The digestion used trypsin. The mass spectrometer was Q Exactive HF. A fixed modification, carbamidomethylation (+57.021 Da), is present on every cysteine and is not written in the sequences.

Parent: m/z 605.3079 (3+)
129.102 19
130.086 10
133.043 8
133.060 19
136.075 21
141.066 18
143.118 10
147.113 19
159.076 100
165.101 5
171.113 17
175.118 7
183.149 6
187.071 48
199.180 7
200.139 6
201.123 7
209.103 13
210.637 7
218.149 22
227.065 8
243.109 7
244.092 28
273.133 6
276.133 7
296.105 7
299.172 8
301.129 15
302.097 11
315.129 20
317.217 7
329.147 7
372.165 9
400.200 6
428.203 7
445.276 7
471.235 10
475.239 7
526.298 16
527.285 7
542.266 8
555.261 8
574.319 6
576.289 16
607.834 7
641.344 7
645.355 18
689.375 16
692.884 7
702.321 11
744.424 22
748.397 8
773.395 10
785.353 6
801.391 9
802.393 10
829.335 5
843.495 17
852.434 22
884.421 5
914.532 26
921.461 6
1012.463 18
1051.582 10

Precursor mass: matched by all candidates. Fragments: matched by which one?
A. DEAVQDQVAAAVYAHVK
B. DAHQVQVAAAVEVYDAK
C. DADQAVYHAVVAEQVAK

Pick C, DADQAVYHAVVAEQVAK.

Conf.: very strong
Ions assigned:
129.102 → y(1)-H2O
130.086 → y(1)-NH3
136.075 → imm Y
143.118 → int AV-CO
147.113 → y(1)
159.076 → a(2)
171.113 → int AV
187.071 → b(2)
200.139 → y(2)-H2O
201.123 → y(2)-NH3
209.103 → int HA
218.149 → y(2)
244.092 → int DQ
273.133 → int YH-CO
299.172 → int QAV
301.129 → int YH
302.097 → b(3)
315.129 → int ADQ
317.217 → y(3)
329.147 → int AEQ
372.165 → int YHA
400.200 → int VYH
445.276 → y(4)
471.235 → int AVYH
526.298 → y(10)^2
574.319 → y(5)
607.834 → y(11)^2
645.355 → y(6)
692.884 → y(13)^2
744.424 → y(7)
748.397 → y(14)-NH3^2
843.495 → y(8)
914.532 → y(9)
1051.582 → y(10)